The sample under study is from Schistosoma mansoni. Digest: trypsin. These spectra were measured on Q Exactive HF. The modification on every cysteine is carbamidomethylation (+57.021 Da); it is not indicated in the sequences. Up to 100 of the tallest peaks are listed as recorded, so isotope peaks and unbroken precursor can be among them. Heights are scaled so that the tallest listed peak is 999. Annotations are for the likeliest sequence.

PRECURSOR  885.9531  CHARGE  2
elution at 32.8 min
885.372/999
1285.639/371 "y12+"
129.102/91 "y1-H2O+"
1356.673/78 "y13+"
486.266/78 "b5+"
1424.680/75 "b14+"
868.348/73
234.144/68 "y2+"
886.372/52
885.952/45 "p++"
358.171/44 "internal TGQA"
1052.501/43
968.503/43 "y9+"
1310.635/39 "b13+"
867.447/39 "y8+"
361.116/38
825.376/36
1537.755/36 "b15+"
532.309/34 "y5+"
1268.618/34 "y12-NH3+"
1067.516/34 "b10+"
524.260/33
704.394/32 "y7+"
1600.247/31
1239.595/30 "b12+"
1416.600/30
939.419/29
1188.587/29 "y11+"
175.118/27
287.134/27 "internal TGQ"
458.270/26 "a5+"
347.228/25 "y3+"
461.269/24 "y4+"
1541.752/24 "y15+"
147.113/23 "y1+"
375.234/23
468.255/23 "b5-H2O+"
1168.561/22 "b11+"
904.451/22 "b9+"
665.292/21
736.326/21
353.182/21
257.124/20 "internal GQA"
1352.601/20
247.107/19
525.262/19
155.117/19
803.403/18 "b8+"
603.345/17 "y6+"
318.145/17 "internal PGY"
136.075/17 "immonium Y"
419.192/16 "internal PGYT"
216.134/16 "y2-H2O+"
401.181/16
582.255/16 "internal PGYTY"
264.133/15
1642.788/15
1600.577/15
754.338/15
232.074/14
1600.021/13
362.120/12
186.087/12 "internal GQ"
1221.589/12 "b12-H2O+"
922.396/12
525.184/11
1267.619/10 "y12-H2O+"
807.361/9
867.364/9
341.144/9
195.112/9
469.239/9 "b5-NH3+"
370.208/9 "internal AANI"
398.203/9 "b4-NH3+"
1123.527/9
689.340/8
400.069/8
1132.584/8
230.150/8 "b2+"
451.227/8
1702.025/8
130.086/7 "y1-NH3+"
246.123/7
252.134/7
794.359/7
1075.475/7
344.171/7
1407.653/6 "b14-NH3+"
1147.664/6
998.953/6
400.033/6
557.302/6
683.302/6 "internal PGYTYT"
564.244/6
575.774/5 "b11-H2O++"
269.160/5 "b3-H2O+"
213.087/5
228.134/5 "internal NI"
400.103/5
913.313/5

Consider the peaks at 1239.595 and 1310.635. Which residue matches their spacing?
A residue mass of 71.037, that of alanine (A), matches the observed gap of 71.040.

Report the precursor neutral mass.
Neutral mass = 2 × (m/z − 1.00728) = 1769.892 Da.

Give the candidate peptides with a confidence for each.
1. KTGQAPGYTYTAANISK	high, 99%